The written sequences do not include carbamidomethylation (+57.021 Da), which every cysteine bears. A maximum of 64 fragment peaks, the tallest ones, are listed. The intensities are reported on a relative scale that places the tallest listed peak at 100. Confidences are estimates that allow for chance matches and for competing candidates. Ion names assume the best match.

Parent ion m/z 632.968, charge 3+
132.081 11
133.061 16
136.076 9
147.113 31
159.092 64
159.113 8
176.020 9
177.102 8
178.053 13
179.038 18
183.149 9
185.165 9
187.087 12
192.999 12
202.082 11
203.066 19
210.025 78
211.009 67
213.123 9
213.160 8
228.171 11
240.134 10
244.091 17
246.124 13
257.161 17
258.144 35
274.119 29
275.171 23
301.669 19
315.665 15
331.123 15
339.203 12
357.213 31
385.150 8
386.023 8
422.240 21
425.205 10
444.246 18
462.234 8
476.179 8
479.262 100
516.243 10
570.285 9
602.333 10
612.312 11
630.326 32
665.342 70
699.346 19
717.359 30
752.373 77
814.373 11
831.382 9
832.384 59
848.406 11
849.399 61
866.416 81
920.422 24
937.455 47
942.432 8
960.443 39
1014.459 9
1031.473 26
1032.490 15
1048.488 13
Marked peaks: {"y4": 479.26, "y7": 866.42, "y6": 752.37, "y5": 665.34, "imm W": 159.09, "b7": 832.38, "y8": 937.46, "b8": 960.44, "y2-NH3": 258.14, "b5": 630.33, "b3": 357.21, "y1": 147.11, "b6": 717.36, "SW internal": 274.12, "b9": 1031.47, "y8-NH3": 920.42, "y2": 275.17, "y3": 422.24, "SD internal": 203.07, "b6-H2O": 699.35, "b4": 444.25, "y2-H2O": 257.16, "DQ internal": 244.09, "SDQ internal": 331.12, "b5++": 315.67, "y9-NH3": 1048.49, "SW-CO internal": 246.12, "b3-H2O": 339.20, "y7-H2O": 848.41, "b7-H2O": 814.37, "b5-H2O": 612.31, "NS internal": 202.08, "b2": 228.17, "y4++": 240.13, "a5": 602.33, "b9++": 516.24, "b9-NH3": 1014.46, "SWSD internal": 476.18, "b8-H2O": 942.43, "y4-NH3": 462.23}
Suggested sequence: KVESWSDQANSWGFQK
Confidence: very strong
Mods: none
Chemical formula: C85H121N23O27
Share of listed intensity explained: 72%
Cleavages seen: 14 of 15
Residues the ladder does not order: K1-V2

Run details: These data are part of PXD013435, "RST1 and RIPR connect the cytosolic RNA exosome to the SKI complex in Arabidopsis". The origin of the sample is Arabidopsis thaliana. Conditions of this sample: strain: Col-0; material: flower buds. The peptides result from digestion with trypsin. MS/MS acquired on Q Exactive.